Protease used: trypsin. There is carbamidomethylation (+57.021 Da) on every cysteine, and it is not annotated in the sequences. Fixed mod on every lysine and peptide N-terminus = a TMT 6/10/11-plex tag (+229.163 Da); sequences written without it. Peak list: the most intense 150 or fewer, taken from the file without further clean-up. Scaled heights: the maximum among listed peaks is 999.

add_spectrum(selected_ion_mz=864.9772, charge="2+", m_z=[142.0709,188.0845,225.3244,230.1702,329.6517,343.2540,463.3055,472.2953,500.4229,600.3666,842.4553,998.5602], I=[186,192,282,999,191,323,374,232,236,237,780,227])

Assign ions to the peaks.
463.31 [y2 +SK], 600.37 [y3 +H], 343.25 [b1 +L], 472.30 [b2 +E], 842.46 [b6], 230.17 [tag ion]

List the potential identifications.
LEGGQQVGMHSK
Match confidence: near certain, 99%